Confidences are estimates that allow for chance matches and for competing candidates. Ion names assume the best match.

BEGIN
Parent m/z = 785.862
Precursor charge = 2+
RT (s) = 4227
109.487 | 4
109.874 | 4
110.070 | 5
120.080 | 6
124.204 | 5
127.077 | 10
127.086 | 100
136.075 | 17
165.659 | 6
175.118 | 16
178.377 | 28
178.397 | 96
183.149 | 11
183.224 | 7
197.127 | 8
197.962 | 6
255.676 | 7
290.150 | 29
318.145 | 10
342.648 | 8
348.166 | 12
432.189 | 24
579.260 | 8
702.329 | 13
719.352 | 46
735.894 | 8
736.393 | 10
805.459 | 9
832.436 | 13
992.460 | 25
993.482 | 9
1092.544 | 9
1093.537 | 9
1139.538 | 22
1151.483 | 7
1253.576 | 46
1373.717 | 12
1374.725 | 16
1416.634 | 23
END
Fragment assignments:
mz,ion
120.08,imm(F)
127.09,a(1)
136.08,imm(Y)
175.12,y(1)
290.15,a(2)
318.15,b(2)
432.19,b(3)
579.26,b(4)
702.33,y(6)-NH3
719.35,y(6)
832.44,y(7)
992.46,y(8)
1139.54,y(9)
1253.58,y(10)
1416.63,y(11)
Top hit: (+57.02)-PYNFC(+57.02)LPSLSC(+57.02)R
Confidence in the match: 0.70
Next best: something else, probability 0.30
Measured neutral mass: 1569.709 Da

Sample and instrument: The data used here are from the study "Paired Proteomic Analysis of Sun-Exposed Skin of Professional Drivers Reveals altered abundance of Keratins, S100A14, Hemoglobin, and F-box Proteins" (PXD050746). Species: Homo sapiens. Experimental condition: material: facial skin (microdermabrasion sample). Protease: trypsin. MS/MS on Orbitrap Fusion Lumos, fragmentation by HCD.